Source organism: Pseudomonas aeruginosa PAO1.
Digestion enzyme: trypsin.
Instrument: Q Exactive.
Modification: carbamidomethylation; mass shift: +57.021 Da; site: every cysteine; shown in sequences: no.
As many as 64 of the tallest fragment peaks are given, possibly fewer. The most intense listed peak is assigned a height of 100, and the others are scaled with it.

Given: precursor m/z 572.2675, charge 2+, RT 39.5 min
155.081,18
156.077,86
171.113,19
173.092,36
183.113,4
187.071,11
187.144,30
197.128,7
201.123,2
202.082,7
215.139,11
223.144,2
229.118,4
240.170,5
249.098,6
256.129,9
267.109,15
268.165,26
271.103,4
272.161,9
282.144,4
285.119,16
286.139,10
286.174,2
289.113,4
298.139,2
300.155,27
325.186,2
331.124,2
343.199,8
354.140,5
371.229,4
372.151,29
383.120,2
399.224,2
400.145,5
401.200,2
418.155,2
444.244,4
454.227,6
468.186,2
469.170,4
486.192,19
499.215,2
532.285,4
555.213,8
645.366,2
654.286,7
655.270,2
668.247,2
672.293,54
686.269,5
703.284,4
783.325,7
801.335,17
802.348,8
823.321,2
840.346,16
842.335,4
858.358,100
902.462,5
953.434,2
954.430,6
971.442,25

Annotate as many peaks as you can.
* 156.077 = y1
* 285.119 = y2
* 372.151 = y3
* 486.192 = y4
* 672.293 = y6
* 801.335 = y7
* 858.358 = y8
* 971.442 = y9
* 173.092 = b2
* 286.174 = b3
* 343.199 = b4
* 267.109 = y2-18
* 354.140 = y3-18
* 468.186 = y4-18
* 469.170 = y4-17
* 555.213 = y5-18
* 654.286 = y6-18
* 655.270 = y6-17
* 783.325 = y7-18
* 840.346 = y8-18
* 953.434 = y9-18
* 155.081 = b2-18
* 268.165 = b3-18
* 325.186 = b4-18
* 454.227 = b5-18
* 171.113 = int. LG
* 187.071 = int. GE
* 187.144 = int. TL-28
* 197.128 = int. TL-18
* 201.123 = int. EV-28
* 202.082 = int. SN
* 215.139 = int. TL
* 229.118 = int. EV
* 271.103 = int. SNS-18
* 272.161 = int. TLG
* 282.144 = int. LGE-18
* 286.139 = int. GEV
* 289.113 = int. SNS
* 300.155 = int. LGE
* 331.124 = int. NSE
* 399.224 = int. LGEV
* 401.200 = int. TLGE
* 418.155 = int. SNSE

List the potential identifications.
ATLGEVSNSEH
Certainty: confident
Not ruled out: none close

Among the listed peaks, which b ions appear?
b2, b3 and b4.

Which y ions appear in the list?
y1, y2, y3, y4, y6, y7, y8 and y9.